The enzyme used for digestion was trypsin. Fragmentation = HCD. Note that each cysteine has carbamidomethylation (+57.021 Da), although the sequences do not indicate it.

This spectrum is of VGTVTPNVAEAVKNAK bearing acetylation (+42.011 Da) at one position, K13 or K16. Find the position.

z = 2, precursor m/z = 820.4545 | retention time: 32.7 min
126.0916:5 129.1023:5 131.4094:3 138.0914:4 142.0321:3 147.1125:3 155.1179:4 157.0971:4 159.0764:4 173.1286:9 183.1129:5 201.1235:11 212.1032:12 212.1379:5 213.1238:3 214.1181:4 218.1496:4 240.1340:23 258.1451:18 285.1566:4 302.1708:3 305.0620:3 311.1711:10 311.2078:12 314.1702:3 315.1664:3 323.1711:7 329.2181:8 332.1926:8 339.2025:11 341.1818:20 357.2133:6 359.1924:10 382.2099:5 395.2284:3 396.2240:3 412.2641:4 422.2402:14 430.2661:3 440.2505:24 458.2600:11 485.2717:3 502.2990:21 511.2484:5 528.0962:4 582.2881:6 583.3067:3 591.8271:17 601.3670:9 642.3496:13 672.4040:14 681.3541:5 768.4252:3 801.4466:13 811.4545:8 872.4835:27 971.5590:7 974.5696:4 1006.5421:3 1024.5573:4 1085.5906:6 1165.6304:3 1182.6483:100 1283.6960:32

The modification is on K13: VGTVTPNVAEAVK[Acetyl]NAK. Checked against y1 at 147.1125, y2 at 218.1496 and y3 at 332.1926: K13 fits, no fit for K16.

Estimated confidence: 0.90
Fragment ions: imm. K(ac)-NH3 (126.0916) | a2 (129.1023) | y1 (147.1125) | b2 (157.0971) | GT internal (159.0764) | y2-NH3 (201.1235) | PN internal (212.1032) | NV internal (214.1181) | y2 (218.1496) | b3-H2O (240.1340) | b3 (258.1451) | K[Acetyl]N internal (285.1566) | TVT internal (302.1708) | PNV internal (311.1711) | y3-NH3 (315.1664) | a4 (329.2181) | y3 (332.1926) | b4-H2O (339.2025) | b4 (357.2133) | GTVT internal (359.1924) | PNVA internal (382.2099) | a5 (430.2661) | b5-H2O (440.2505) | b5 (458.2600) | y4-NH3 (485.2717) | y4 (502.2990) | PNVAE internal (511.2484) | PNVAEA internal (582.2881) | y11^2 (591.8271) | y5 (601.3670) | y12^2 (642.3496) | y6 (672.4040) | b8 (768.4252) | y7 (801.4466) | p-H2O^2 (811.4545) | y8 (872.4835) | y9 (971.5590) | y10 (1085.5906) | y11-NH3 (1165.6304) | y11 (1182.6483) | y12 (1283.6960)